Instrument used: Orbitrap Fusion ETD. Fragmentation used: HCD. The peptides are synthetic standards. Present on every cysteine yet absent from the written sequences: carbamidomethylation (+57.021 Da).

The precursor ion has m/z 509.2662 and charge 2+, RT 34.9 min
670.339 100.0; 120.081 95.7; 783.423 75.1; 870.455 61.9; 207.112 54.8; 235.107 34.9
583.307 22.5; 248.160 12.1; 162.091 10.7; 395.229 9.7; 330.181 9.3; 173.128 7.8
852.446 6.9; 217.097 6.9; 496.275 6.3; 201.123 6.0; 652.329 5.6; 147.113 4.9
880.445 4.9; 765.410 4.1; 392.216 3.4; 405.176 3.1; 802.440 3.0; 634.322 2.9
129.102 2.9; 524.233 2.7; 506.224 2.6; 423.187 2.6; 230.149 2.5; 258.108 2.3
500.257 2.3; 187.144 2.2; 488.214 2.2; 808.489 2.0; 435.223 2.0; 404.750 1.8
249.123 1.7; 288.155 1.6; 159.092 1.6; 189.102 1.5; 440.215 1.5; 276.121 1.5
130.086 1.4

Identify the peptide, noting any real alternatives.
#1 FSISSTFTK, firm

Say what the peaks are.
147.113 (y1) | 248.160 (y2) | 395.229 (y3) | 496.275 (y4) | 583.307 (y5) | 670.339 (y6) | 783.423 (y7) | 392.216 (y7 2+) | 870.455 (y8) | 235.107 (b2) | 435.223 (b4) | 129.102 (y1-H2O) | 130.086 (y1-NH3) | 230.149 (y2-H2O) | 652.329 (y6-H2O) | 765.410 (y7-H2O) | 852.446 (y8-H2O) | 217.097 (b2-H2O) | 330.181 (b3-H2O) | 207.112 (a2) | 500.257 (parent-H2O 2+) | 173.128 (internal SI-CO) | 201.123 (internal SI) | 249.123 (internal TF) | 258.108 (internal SST-H2O) | 276.121 (internal SST) | 288.155 (internal SIS) | 423.187 (internal SSTF) | 120.081 (imm. F)

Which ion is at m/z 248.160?
m/z 248.160 corresponds to y2, i.e. the last 2 residues (TK), charge 1+.

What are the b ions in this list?
b2 and b4.